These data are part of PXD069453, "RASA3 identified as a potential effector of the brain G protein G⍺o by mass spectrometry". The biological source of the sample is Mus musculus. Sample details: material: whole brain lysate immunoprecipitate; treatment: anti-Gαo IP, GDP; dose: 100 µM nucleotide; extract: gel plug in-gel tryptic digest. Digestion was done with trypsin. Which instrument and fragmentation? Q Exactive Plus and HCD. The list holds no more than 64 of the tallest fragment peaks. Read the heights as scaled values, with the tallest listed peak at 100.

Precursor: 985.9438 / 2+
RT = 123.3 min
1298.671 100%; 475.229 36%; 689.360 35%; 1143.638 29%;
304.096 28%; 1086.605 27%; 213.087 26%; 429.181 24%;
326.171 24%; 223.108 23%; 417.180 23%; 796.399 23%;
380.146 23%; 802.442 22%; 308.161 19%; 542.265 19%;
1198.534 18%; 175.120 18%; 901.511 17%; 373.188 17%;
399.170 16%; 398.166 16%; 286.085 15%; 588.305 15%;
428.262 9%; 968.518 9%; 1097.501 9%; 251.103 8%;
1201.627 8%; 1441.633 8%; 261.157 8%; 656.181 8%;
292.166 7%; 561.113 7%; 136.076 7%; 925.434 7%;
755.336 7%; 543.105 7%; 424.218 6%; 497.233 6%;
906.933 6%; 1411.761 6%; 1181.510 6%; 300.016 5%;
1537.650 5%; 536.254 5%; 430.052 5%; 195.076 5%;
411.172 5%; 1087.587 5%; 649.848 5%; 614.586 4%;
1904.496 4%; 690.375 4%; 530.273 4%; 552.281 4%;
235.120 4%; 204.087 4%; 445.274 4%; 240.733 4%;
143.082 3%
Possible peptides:
  (ac)-TC(cam)LLNETGDEPFQYKN (fairly confident, 85%)
Chemical formula: C85H127N21O31S | Calculated monoisotopic mass: 1969.8728 Da | Bond coverage: 10 of 15
Annotated peaks: Imm-Y = 136.076 | y2 = 261.157 | b2-H2O = 286.085 | b2 = 304.096 | int PFQ = 373.188 | b3-H2O = 399.170 | b3 = 417.180 | y3 = 424.218 | b4 = 530.273 | int PFQY = 536.254 | y4 = 552.281 | b6-H2O = 755.336 | y6 = 796.399 | y7 = 925.434 | y9 = 1097.501 | y10-NH3 = 1181.510 | y10 = 1198.534 | y12 = 1441.633 | y13-NH3 = 1537.650